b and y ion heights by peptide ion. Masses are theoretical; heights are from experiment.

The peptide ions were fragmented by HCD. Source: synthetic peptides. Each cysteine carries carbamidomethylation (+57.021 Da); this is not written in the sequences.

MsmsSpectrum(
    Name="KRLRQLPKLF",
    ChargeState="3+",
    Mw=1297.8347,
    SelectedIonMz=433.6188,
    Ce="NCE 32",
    peaks=[(166.0863, 28, "y1"), (277.6979, 2, "b4++"), (279.1703, 6, "y2"), (285.2033, 1, "b2"), (341.7272, 2, "b5++"), (398.2692, 8, "b6++"), (407.2653, 1, "y3"), (446.7956, 6, "b7++"), (504.3181, 1, "y4"), (507.8266, 1, "y8++"), (510.8431, 100, "b8++"), (554.3885, 4, "b4"), (567.3851, 16, "b9++"), (682.4471, 1, "b5"), (795.5312, 1, "b6"), (892.5839, 1, "b7"), (1020.6789, 1, "b8")]
)

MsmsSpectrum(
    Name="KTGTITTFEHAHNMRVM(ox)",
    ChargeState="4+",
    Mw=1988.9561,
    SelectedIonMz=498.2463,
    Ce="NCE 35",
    peaks=[(166.0532, 66, "y1"), (230.1499, 8, "b2"), (265.1216, 10, "y2"), (301.6790, 8, "b6++"), (352.2029, 6, "b7++"), (388.2191, 55, "b4"), (402.1862, 11, "y6++"), (421.2228, 13, "y3"), (437.7047, 16, "y7++"), (497.2274, 14, "y12+++"), (501.3031, 71, "b5"), (506.2342, 80, "y8++"), (552.2632, 25, "y4"), (570.7555, 39, "y9++"), (644.2897, 100, "y10++"), (666.3062, 46, "y5"), (694.8135, 84, "y11++"), (703.3985, 10, "b7"), (745.3374, 56, "y12++"), (803.3651, 62, "y6"), (874.4022, 46, "y7"), (1011.4611, 10, "y8")]
)

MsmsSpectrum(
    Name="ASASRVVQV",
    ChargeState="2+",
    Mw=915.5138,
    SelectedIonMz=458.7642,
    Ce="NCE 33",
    peaks=[(118.0863, 28, "y1"), (159.0764, 49, "b2"), (237.1270, 3, "b5++"), (246.1448, 16, "y2"), (286.6612, 3, "b6++"), (317.1456, 1, "b4"), (336.1954, 2, "b7++"), (345.2133, 3, "y3"), (400.2247, 1, "b8++"), (423.2456, 1, "y8++"), (473.2467, 33, "b5"), (572.3151, 46, "b6"), (671.3835, 100, "b7"), (687.4148, 40, "y6"), (758.4519, 87, "y7"), (799.4421, 38, "b8"), (845.4839, 28, "y8")]
)

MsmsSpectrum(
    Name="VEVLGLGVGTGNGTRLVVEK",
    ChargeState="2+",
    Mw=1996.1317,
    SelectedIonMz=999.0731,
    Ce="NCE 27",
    peaks=[(147.1128, 15, "y1"), (229.1183, 27, "b2"), (276.1554, 29, "y2"), (328.1867, 43, "b3"), (375.2238, 29, "y3"), (441.2708, 12, "b4"), (474.2922, 8, "y4"), (498.2922, 23, "b5"), (611.3763, 26, "b6"), (668.3978, 30, "b7"), (693.8886, 10, "y14++"), (705.8886, 6, "b15++"), (750.4307, 16, "y15++"), (762.4307, 16, "b16++"), (767.4662, 22, "b8"), (778.9414, 42, "y16++"), (811.9648, 11, "b17++"), (824.4876, 6, "b9"), (835.4834, 50, "y17++"), (861.4991, 7, "b18++"), (885.0176, 56, "y18++"), (901.5466, 8, "y8"), (926.0204, 13, "b19++"), (949.5389, 8, "y19++"), (1072.6110, 15, "y10"), (1173.6586, 14, "y11"), (1230.6801, 85, "y12"), (1329.7485, 14, "y13"), (1386.7699, 100, "y14"), (1523.8540, 8, "b16"), (1556.8755, 42, "y16"), (1622.9225, 27, "b17"), (1669.9596, 7, "y17"), (1721.9908, 22, "b18"), (1851.0334, 7, "b19")]
)

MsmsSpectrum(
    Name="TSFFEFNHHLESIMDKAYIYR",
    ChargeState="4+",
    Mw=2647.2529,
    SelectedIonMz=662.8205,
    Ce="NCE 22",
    peaks=[(175.1190, 5, "y1"), (189.0870, 29, "b2"), (336.1554, 8, "b3"), (343.1870, 5, "y5++"), (407.2345, 7, "y6++"), (451.2664, 6, "y3"), (614.3297, 11, "y4"), (630.6490, 5, "y15+++"), (678.9841, 8, "b17+++"), (679.6719, 19, "y16+++"), (685.3668, 17, "y5"), (722.6861, 23, "y17+++"), (771.7089, 58, "y18+++"), (820.7317, 100, "y19+++"), (888.4485, 6, "y14++"), (918.4065, 9, "b15++"), (982.4540, 6, "b16++")]
)

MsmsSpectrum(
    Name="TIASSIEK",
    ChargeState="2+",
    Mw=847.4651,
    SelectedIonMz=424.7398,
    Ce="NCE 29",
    peaks=[(147.1128, 7, "y1"), (215.1390, 19, "b2"), (276.1554, 7, "y2"), (286.1761, 1, "b3"), (317.6740, 2, "y6++"), (374.2160, 2, "y7++"), (389.2395, 2, "y3"), (460.2402, 2, "b5"), (563.3035, 9, "y5"), (634.3406, 100, "y6"), (747.4247, 4, "y7")]
)

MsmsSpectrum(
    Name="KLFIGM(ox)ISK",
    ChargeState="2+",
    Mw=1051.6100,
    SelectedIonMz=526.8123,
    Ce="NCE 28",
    peaks=[(147.1128, 8, "y1"), (234.1448, 12, "y2"), (242.1863, 16, "b2"), (347.2289, 3, "y3"), (353.7014, 2, "b6++"), (389.2547, 7, "b3"), (406.2227, 1, "y7++"), (453.7595, 2, "b8++"), (494.2643, 2, "y4"), (502.3388, 7, "b4"), (551.2858, 28, "y5"), (559.3602, 1, "b5"), (664.3698, 27, "y6"), (706.3956, 5, "b6"), (811.4382, 100, "y7"), (819.4797, 7, "b7"), (906.5117, 8, "b8"), (924.5223, 55, "y8")]
)

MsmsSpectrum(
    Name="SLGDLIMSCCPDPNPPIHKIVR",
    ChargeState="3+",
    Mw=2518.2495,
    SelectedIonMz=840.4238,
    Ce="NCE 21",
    peaks=[(175.1190, 4, "y1"), (201.1234, 13, "b2"), (258.1448, 3, "b3"), (373.1718, 10, "b4"), (480.3111, 12, "y8++"), (486.2558, 16, "b5"), (585.8589, 25, "y10++"), (599.3399, 15, "b6"), (691.8988, 11, "y12++"), (730.3804, 9, "b7"), (771.9141, 10, "y13++"), (817.4124, 3, "b8"), (851.9294, 23, "y14++"), (895.4454, 47, "y15++"), (959.6149, 3, "y8"), (960.9657, 100, "y16++"), (977.4431, 2, "b9"), (1017.5078, 54, "y17++"), (1074.0498, 12, "y18++"), (1131.5632, 9, "y19++"), (1160.0740, 34, "y20++"), (1170.7106, 5, "y10"), (1349.5535, 5, "b12")]
)

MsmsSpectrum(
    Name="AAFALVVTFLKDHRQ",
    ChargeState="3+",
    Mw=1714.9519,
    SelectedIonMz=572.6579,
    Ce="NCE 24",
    peaks=[(143.0815, 22, "b2"), (147.0764, 4, "y1"), (290.1499, 23, "b3"), (361.1870, 16, "b4"), (440.2365, 10, "y3"), (472.2591, 3, "y7++"), (474.2711, 8, "b5"), (522.7829, 7, "y8++"), (555.2634, 2, "y4"), (572.3171, 45, "y9++"), (573.3395, 22, "b6"), (621.8513, 56, "y10++"), (672.4079, 1, "b7"), (678.3933, 87, "y11++"), (683.3583, 1, "y5"), (713.9119, 86, "y12++"), (785.4487, 2, "b14++"), (787.4461, 100, "y13++"), (796.4424, 1, "y6"), (822.9647, 10, "y14++")]
)

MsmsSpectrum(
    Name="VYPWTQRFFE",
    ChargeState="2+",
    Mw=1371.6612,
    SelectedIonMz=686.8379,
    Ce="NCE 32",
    peaks=[(148.0604, 6, "y1"), (263.1390, 13, "b2"), (295.1288, 6, "y2"), (360.1918, 7, "b3"), (414.2060, 1, "y6++"), (442.1973, 1, "y3"), (507.2456, 4, "y7++"), (555.7720, 96, "y8++"), (598.2984, 7, "y4"), (637.3036, 6, "y9++"), (726.3569, 16, "y5"), (827.4046, 100, "y6"), (931.4785, 1, "b7"), (1013.4839, 56, "y7"), (1078.5469, 1, "b8"), (1110.5367, 95, "y8"), (1225.6152, 1, "b9"), (1273.6000, 1, "y9")]
)

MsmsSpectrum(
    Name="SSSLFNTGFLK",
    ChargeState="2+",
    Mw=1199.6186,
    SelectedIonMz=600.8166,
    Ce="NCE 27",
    peaks=[(147.1128, 10, "y1"), (175.0713, 15, "b2"), (260.1969, 5, "y2"), (262.1034, 11, "b3"), (375.1874, 5, "b4"), (407.2653, 3, "y3"), (413.7265, 3, "y7++"), (464.2867, 7, "y4"), (470.2686, 3, "y8++"), (513.7845, 6, "y9++"), (522.2559, 3, "b5"), (565.3344, 11, "y5"), (679.3774, 41, "y6"), (826.4457, 100, "y7"), (939.5298, 28, "y8"), (1026.5619, 42, "y9"), (1113.5939, 3, "y10")]
)

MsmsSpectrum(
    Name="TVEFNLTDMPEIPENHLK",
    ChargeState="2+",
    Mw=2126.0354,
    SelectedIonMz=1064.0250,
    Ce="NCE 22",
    peaks=[(201.1234, 5, "b2"), (260.1969, 6, "y2"), (330.1660, 7, "b3"), (477.2344, 5, "b4"), (511.2987, 5, "y4"), (591.2773, 13, "b5"), (704.3614, 13, "b6"), (737.3940, 100, "y6"), (805.4091, 5, "b7"), (825.9114, 7, "y14++"), (850.4781, 12, "y7"), (899.4456, 20, "y15++"), (920.4360, 28, "b8"), (963.9669, 21, "y16++"), (1051.4764, 27, "b9"), (1076.5735, 83, "y9"), (1207.6140, 31, "y10"), (1322.6409, 23, "y11"), (1390.6559, 27, "b12"), (1423.6886, 37, "y12"), (1536.7727, 9, "y13"), (1650.8156, 4, "y14")]
)

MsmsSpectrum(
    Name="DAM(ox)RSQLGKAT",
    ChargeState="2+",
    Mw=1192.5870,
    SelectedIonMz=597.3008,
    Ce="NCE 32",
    peaks=[(120.0655, 6, "y1"), (187.0713, 5, "b2"), (191.1026, 11, "y2"), (319.1976, 12, "y3"), (334.1067, 1, "b3"), (353.1529, 3, "b6++"), (376.2191, 13, "y4"), (409.6949, 2, "b7++"), (438.2056, 3, "b8++"), (489.3031, 4, "y5"), (490.2079, 6, "b4"), (502.2531, 11, "b9++"), (504.2688, 1, "y9++"), (537.7717, 100, "b10++"), (539.7873, 9, "y10++"), (577.2399, 3, "b5"), (704.3937, 2, "y7"), (705.2985, 32, "b6"), (818.3825, 69, "b7"), (875.4040, 76, "b8"), (1003.4990, 13, "b9")]
)